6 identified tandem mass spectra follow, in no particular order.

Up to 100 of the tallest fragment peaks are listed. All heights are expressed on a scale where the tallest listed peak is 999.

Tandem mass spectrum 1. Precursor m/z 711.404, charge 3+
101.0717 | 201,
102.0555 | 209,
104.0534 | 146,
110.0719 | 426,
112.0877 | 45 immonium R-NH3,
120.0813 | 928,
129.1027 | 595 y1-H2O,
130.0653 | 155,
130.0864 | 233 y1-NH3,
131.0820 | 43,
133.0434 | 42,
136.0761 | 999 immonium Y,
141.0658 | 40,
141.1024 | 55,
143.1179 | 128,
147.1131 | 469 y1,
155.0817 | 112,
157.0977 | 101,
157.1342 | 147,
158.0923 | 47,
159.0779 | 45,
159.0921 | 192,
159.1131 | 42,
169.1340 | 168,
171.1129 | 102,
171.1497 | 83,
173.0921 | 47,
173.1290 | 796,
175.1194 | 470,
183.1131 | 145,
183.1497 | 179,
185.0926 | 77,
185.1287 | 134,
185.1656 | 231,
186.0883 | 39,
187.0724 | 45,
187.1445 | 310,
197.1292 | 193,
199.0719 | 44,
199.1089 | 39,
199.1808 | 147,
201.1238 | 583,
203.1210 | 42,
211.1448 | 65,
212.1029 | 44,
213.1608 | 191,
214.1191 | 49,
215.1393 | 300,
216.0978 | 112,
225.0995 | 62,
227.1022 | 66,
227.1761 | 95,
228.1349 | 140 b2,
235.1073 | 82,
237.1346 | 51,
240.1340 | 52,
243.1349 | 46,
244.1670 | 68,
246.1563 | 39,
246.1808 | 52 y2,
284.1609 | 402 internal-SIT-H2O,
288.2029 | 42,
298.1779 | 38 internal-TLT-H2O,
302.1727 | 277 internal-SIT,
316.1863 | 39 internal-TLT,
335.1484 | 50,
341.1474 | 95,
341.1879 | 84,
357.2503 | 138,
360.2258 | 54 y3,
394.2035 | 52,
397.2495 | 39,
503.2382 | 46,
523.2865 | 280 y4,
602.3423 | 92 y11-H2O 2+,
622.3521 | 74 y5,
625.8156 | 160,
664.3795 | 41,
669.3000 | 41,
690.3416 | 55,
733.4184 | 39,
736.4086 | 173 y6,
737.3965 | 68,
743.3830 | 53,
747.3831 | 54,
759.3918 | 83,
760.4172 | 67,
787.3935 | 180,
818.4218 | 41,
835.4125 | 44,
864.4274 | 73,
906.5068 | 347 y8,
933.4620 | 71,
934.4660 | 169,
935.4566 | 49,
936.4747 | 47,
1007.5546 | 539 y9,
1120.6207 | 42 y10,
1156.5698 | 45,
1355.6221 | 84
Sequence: LNDVIRSITLTGINVYNVK, confident
Calculated mass: 2131.2001 Da
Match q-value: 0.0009

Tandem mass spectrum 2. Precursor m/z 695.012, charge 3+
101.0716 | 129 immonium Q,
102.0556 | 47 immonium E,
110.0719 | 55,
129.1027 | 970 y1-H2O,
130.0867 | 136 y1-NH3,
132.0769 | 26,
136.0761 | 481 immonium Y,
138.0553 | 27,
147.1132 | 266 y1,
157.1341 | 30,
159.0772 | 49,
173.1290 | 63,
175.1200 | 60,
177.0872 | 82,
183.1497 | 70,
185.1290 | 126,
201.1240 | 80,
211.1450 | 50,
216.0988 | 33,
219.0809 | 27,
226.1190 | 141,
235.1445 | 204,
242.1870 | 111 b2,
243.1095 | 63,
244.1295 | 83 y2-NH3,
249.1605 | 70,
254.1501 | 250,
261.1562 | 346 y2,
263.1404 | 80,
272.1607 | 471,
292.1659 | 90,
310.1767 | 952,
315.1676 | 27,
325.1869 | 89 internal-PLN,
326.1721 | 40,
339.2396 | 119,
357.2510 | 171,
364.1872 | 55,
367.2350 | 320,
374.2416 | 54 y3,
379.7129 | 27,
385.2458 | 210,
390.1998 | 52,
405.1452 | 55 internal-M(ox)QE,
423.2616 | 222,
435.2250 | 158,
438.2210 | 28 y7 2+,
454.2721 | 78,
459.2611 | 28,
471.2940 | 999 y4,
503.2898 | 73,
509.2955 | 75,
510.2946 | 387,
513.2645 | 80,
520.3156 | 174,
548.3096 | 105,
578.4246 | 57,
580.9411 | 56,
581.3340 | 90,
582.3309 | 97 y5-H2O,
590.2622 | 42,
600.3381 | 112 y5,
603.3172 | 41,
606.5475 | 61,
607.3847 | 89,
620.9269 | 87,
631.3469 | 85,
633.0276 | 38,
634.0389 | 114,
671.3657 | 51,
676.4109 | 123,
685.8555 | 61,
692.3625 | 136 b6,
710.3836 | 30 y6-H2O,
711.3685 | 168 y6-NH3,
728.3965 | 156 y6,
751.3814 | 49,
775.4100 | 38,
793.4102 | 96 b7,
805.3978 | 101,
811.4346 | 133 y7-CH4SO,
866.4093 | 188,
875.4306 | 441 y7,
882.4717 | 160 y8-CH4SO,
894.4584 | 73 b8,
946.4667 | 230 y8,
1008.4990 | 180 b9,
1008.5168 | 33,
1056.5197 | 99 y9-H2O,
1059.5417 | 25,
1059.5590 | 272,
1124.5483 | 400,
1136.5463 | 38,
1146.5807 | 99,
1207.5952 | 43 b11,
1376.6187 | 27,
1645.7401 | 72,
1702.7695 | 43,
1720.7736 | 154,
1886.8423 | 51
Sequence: LKGTYETTNQAM(ox)QEPLNK via the M+1 peak, confident
Calculated mass: 2081.0099 Da
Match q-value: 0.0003

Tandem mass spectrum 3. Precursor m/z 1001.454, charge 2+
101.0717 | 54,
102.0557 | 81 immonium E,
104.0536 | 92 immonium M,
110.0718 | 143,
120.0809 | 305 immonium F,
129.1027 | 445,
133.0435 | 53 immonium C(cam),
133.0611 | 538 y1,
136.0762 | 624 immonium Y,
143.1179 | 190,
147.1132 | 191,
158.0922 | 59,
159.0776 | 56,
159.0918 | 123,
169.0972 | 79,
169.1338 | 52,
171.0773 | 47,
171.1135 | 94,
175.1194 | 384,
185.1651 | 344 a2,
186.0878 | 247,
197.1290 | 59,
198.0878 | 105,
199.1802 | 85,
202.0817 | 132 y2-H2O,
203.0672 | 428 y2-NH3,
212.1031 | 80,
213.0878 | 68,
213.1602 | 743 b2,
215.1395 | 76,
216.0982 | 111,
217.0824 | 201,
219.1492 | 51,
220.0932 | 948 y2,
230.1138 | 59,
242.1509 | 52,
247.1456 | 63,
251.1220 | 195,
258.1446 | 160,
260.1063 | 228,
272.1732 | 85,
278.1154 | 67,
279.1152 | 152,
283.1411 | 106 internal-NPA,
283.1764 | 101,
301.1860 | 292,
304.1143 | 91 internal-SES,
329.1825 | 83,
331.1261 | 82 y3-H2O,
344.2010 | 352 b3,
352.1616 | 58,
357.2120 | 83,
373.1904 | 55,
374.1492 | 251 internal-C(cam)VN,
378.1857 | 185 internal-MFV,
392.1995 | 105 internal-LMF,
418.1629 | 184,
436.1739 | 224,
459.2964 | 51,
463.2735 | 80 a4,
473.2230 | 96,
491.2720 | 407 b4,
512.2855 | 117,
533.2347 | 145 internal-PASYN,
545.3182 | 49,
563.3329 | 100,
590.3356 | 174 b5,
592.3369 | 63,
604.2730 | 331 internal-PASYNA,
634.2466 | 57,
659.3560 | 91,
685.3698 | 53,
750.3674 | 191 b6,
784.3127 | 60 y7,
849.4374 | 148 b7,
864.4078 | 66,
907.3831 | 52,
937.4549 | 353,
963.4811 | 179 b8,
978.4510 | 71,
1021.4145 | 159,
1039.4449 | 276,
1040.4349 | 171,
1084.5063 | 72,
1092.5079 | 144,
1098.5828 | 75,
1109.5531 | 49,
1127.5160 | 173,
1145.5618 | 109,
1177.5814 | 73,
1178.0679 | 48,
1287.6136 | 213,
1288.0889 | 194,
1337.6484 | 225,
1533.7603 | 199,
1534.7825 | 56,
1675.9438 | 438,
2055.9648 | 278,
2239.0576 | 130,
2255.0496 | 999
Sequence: VLMFVC(cam)VNPASYNASESN, confident
Calculated mass: 2000.8972 Da
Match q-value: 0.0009

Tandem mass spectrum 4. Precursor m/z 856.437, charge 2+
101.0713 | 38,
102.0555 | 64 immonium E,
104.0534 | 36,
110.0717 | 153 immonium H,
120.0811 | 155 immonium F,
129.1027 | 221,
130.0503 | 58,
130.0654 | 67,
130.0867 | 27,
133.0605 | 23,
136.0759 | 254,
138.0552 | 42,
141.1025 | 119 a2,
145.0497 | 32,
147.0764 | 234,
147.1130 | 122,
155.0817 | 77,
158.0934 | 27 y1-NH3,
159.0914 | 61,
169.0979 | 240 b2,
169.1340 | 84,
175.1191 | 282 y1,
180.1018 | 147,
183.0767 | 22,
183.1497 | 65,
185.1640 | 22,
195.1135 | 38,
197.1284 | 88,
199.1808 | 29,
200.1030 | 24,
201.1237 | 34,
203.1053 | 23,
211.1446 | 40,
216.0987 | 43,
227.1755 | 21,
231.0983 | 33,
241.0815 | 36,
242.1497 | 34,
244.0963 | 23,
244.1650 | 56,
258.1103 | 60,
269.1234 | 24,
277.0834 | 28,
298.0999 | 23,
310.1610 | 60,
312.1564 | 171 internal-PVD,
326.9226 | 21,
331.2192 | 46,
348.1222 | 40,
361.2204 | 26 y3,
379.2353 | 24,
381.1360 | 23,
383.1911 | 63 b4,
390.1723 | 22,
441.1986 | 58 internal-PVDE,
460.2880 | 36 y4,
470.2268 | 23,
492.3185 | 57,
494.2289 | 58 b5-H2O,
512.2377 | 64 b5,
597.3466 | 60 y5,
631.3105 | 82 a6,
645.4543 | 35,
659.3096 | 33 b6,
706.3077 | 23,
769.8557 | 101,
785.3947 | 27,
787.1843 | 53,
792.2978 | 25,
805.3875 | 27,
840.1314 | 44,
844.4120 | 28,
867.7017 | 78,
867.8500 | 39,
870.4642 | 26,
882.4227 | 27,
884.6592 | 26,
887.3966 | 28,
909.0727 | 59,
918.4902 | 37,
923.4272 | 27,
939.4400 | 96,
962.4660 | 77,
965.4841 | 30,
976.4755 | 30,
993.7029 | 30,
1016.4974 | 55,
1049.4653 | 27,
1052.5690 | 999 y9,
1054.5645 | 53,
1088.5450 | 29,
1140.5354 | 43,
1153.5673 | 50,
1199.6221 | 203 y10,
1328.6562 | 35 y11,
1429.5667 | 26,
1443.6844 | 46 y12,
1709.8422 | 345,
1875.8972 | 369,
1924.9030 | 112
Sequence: APVDEFPVC(cam)VHVVSR via the M+1 peak, confident
Calculated mass: 1709.8559 Da
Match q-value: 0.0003

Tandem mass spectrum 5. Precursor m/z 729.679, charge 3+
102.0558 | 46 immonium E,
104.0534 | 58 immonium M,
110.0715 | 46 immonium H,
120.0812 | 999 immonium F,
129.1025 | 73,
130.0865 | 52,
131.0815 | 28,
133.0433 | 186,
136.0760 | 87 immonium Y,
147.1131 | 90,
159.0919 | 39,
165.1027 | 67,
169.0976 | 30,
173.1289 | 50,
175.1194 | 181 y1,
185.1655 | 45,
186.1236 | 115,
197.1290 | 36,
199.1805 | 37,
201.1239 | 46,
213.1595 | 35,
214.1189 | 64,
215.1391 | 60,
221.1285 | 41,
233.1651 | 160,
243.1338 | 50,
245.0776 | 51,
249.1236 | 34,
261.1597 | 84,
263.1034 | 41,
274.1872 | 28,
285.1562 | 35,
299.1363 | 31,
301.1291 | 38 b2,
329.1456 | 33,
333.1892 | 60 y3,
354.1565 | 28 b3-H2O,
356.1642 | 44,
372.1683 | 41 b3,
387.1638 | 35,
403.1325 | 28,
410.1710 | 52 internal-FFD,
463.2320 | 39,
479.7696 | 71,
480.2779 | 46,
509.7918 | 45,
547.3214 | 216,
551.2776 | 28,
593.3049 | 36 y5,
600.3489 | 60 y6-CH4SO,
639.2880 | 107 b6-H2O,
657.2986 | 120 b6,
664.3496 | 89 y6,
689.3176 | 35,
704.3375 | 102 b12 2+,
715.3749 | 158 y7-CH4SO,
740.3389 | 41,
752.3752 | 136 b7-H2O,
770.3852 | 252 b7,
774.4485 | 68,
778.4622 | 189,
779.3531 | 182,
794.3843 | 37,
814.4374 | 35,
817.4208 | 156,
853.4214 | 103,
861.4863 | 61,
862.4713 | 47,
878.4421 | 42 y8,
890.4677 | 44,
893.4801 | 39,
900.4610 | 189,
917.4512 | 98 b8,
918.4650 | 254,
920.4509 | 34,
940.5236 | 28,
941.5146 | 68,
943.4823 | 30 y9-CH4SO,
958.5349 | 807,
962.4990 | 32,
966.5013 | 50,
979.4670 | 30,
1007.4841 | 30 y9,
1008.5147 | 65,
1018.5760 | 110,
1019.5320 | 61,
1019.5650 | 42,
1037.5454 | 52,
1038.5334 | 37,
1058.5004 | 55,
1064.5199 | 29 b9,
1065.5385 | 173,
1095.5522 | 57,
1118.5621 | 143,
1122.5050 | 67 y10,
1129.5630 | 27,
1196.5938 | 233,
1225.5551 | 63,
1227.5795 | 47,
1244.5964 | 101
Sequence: HYAPSTIFFDEVDALM(ox)SAR via the M+1 peak, confident
Calculated mass: 2185.0150 Da
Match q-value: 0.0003

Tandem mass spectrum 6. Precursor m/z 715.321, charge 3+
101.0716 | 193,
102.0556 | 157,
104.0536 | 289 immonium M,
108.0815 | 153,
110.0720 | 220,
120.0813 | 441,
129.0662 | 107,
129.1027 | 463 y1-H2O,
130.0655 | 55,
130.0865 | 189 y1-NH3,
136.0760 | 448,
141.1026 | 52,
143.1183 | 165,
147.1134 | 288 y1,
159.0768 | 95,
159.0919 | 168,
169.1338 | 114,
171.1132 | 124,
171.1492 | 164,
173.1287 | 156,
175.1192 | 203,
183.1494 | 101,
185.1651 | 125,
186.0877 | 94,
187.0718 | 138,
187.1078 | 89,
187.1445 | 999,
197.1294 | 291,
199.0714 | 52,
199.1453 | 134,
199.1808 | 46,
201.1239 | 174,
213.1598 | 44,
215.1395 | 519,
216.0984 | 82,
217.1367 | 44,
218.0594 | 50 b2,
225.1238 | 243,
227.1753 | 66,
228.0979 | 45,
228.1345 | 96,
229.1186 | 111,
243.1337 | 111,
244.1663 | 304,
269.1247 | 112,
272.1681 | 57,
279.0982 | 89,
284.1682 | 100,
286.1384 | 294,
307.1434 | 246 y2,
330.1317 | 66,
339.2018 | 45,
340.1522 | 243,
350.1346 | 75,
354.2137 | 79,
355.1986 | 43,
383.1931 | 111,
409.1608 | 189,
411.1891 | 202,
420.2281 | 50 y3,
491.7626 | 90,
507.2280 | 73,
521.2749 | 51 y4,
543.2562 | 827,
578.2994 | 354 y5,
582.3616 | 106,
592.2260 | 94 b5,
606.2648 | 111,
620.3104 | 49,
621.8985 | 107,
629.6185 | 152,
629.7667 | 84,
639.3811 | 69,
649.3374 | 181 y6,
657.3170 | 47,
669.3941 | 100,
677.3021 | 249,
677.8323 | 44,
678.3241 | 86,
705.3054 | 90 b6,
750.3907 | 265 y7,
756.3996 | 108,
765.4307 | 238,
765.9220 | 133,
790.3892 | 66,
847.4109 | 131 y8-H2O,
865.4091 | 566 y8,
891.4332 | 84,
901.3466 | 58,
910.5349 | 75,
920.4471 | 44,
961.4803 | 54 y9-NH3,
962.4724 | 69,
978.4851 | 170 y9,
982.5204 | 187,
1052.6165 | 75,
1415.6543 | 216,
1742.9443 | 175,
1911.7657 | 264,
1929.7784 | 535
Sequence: GC(cam)TC(cam)IIVDDMIDTAGTLC(cam)K via the M+1 peak, confident
Calculated mass: 2141.9465 Da
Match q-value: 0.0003

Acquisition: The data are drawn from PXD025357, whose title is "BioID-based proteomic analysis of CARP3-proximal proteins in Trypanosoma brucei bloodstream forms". The material is from Trypanosoma brucei. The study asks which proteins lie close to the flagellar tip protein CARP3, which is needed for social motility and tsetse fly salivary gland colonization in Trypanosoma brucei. enzyme=trypsin. Run on Q Exactive. Fragment m/z values are singly charged equivalents where a charge could be assigned, and as recorded otherwise.